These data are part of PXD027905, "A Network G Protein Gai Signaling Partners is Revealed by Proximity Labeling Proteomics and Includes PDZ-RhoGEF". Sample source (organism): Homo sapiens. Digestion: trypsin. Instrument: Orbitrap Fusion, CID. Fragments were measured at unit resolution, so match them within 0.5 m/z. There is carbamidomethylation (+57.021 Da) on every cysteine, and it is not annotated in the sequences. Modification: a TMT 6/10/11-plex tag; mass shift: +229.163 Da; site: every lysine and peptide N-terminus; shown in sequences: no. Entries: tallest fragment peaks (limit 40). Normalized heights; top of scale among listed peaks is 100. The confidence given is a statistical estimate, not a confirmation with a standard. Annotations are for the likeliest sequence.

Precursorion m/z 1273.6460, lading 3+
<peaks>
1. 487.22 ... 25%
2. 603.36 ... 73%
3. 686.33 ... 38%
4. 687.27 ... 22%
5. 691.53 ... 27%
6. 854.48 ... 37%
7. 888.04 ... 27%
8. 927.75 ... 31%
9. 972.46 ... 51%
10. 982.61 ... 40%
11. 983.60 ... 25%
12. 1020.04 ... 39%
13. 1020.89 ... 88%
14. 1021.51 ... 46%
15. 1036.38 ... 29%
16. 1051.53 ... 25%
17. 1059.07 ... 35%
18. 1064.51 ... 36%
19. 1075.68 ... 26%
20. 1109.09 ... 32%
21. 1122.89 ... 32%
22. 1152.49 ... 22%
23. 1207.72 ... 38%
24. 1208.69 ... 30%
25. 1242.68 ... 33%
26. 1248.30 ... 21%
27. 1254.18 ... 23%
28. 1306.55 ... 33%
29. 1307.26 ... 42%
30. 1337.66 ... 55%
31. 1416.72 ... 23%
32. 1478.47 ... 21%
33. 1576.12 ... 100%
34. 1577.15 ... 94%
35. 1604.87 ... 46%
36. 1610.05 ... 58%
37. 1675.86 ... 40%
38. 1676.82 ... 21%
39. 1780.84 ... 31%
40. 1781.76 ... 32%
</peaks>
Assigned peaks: y5 603.36, y19++ 1020.04, y24++ 1306.55, b3 487.22, b5 686.33, b7 854.48, b9 982.61, b11 1207.72, b16 1780.84, a10 1051.53, b5 isotope 687.27, b9 isotope 983.60, b11 isotope 1208.69, b16 isotope 1781.76
Ranking:
- GSIAQPAGAPQPQSTCPPAVAGPLPTMYQIPEMAR, 60%
- another sequence or form, 40%